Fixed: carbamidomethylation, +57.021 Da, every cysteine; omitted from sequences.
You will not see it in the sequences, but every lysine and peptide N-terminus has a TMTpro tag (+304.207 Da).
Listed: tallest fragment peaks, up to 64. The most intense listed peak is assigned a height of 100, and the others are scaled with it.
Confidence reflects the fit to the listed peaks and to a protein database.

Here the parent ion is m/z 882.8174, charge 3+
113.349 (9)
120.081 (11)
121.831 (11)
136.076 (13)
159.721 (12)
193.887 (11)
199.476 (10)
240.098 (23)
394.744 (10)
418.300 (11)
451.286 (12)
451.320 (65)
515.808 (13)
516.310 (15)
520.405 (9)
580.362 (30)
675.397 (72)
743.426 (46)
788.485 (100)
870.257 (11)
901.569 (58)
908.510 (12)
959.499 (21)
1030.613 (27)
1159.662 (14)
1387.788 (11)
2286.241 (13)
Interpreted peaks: b4 (788.49) | b3 (675.40) | y1 (451.32) | b5 (901.57) | y3 (743.43) | y2 (580.36) | b6 (1030.61) | y5 (959.50) | Y immonium (136.08) | b1 (418.30)
Best candidate: IQEIIEQLDVTTSEYEK - 0.99
Mods: only the fixed ones; Chemical formula: C105[13C]14H194N22[15N]4O40; Calculated mass: 2645.4297 Da; Precursor error: +0.3 ppm; Backbone bonds with an ion: 9 of 16; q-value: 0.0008; Source protein: 60 kDa heat shock protein, mitochondrial (HSPD1, P10809); Protein positions: 371-387; Taxon: Homo sapiens; Measured neutral mass: 2645.430 Da; Residues whose order the peaks leave open: Q2-E3, Q7-T12, S13-E14

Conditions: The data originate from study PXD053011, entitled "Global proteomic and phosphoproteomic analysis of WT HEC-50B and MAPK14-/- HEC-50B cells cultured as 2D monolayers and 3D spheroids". The sample originates from Homo sapiens. Digestion of the proteins employed trypsin. Fragment spectra were generated by HCD and measured on Orbitrap Exploris 480.